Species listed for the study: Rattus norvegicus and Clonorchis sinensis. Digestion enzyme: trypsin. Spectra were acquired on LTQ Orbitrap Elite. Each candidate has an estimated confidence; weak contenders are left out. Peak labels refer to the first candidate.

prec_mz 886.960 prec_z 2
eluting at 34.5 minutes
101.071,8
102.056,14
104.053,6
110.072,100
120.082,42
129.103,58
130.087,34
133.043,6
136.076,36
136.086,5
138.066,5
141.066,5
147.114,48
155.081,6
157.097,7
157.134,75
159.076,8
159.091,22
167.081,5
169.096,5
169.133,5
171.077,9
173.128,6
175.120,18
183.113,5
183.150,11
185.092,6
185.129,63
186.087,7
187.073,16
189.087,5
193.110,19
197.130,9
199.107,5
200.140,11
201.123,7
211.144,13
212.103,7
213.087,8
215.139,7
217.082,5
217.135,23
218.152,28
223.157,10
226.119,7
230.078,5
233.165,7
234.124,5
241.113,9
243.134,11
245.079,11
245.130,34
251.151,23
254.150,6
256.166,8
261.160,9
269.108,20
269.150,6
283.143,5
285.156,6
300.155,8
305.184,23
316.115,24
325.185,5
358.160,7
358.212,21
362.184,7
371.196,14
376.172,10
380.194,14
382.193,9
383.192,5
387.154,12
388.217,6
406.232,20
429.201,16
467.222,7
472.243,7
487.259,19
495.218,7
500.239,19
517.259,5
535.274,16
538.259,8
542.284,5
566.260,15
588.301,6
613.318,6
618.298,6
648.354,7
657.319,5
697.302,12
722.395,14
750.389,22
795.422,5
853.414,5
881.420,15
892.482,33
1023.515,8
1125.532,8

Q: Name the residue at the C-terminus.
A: K, lysine.

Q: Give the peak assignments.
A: 147.114 y1 | 218.152 y2 | 305.184 y3 | 406.232 y4 | 535.274 y5 | 648.354 y6 | 795.422 y7 | 892.482 y8 | 1023.515 y9 | 185.129 b2 | 256.166 b3 | 371.196 b4 | 500.239 b5 | 613.318 b6 | 750.389 b7 | 881.420 b8 | 1125.532 b10 | 129.103 y1-H2O | 130.087 y1-NH3 | 200.140 y2-H2O | 201.123 y2-NH3 | 388.217 y4-H2O | 517.259 y5-H2O | 157.134 a2 | 472.243 a5 | 141.066 internal-SA-H2O | 159.076 internal-SA | 171.077 internal-TS-H2O | 187.073 internal-AD | 189.087 internal-TS | 215.139 internal-EL-CO | 217.082 internal-DE-CO | 217.135 internal-PF-CO | 223.157 internal-LH-CO | 233.165 internal-FL-CO | 241.113 internal-HM-CO | 243.134 internal-EL | 245.079 internal-DE | 245.130 internal-PF | 251.151 internal-LH | 261.160 internal-FL | 269.108 internal-HM | 300.155 internal-LAD | 316.115 internal-ADE | 358.160 internal-DEL | 358.212 internal-PFL | 362.184 internal-ELH-H2O | 376.172 internal-MPF | 380.194 internal-ELH | 382.193 internal-LHM | 429.201 internal-LADE | 487.259 internal-PFLE | 588.301 internal-PFLET | 102.056 imm(E) | 104.053 imm(M) | 110.072 imm(H) | 120.082 imm(F)

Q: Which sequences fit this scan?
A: ALADELHMPFLETSAK
Estimated probability: 0.99

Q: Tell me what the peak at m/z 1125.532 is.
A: The ion b10 accounts for m/z 1125.532: the first 10 residues (ALADELHMPF), charge 1+.

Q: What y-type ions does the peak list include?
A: y1, y2, y3, y4, y5, y6, y7, y8 and y9.

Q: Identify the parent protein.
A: Ras- protein ORAB-1 (CSKR_100387, A0A8T1MJF1, Clonorchis sinensis), residues 138 to 153 (other genes whose proteins hold it: 1).

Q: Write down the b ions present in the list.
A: b2, b3, b4, b5, b6, b7, b8 and b10.